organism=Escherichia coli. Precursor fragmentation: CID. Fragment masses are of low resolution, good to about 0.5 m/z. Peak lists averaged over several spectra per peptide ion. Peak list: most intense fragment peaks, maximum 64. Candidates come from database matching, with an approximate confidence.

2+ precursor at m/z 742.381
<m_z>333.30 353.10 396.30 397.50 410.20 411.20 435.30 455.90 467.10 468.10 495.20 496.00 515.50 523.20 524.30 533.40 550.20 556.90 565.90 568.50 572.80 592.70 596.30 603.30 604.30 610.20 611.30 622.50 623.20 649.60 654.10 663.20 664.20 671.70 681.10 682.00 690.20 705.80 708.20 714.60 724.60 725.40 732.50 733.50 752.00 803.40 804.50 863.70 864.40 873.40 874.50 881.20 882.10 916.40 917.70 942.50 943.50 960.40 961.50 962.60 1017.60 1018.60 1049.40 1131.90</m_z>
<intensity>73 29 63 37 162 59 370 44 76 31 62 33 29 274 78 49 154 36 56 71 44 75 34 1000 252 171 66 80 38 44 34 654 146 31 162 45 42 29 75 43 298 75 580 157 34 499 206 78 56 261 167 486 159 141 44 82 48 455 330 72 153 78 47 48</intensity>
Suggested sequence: Q[-17.0265]LNGATIAEPAPYR
Posterior probability: 99%
Other contenders: none in contention
PTMs: cyclisation to pyroglutamate on Q1
Formula: C66H102N18O21
Intensity explained: 65%
Bond coverage: 7 of 13
Protein's organism: Escherichia coli
Order taken from the database: Q1-G4, P10-A11, P12-R14
Annotation: y(3) 435.30 | y(5) 603.30 | y(6) 732.50 | y(7) 803.40 | y(8) 916.40 | y(9) 1017.60 | b(4) 396.30 | b(5) 467.10 | b(7) 681.10 | b(9) 881.20 | b(11) 1049.40 | b(6)-H2O 550.20 | b(7)-H2O 663.20 | b(9)-NH3 864.40 | b(10)-H2O 960.40 | b(5) isotope 468.10 | y(5) isotope 604.30 | b(7)-H2O isotope 664.20 | b(7) isotope 682.00 | y(7) isotope 804.50 | b(9) isotope 882.10 | b(10)-H2O isotope 961.50 | y(9) isotope 1018.60